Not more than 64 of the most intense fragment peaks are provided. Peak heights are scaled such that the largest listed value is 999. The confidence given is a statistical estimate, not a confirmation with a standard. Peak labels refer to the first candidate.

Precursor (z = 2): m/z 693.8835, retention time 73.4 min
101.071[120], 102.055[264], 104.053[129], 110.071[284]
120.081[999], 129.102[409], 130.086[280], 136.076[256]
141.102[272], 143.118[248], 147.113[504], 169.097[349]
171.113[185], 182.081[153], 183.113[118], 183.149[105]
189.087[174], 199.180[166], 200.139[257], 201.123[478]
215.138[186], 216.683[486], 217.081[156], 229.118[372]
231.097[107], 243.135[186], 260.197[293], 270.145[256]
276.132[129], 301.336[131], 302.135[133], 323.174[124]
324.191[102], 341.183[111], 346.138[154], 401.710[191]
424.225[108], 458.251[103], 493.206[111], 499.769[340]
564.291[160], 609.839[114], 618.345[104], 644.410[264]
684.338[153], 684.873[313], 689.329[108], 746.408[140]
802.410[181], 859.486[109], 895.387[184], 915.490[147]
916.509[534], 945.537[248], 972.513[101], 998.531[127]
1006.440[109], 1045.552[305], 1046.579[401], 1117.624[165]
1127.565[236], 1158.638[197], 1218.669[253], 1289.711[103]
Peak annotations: 101.071 (imm Q), 102.055 (a1), 129.102 (y1-H2O), 130.086 (y1-NH3), 147.113 (y1), 201.123 (a2), 229.118 (b2), 324.191 (b3-H2O), 618.345 (y5), 684.873 (parent-H2O(2+)), 746.408 (y6), 859.486 (y7), 916.509 (y8), 1045.552 (y9), 1158.638 (y10)
Putative peptide: EVLEGLQEQLTK
How sure: 90%
Chemical formula: C60H103N15O22
Theoretical neutral mass: 1385.7402 Da
Error: +8.8 ppm
Explained intensity: 30%
Bonds covered: 7 of 11
Measured neutral mass: 1385.752 Da
Order not shown by the fragments: E1-V2, E8-T11

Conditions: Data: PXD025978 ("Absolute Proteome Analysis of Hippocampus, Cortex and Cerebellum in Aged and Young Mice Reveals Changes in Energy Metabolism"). The sample originates from Mus musculus. Sample conditions: strain: C57BL/10J; extract: SDS lysate, MED FASP LysC and trypsin digest. For digestion, trypsin was used. The fragmentation method was HCD, and the measurements were made on Q Exactive HF.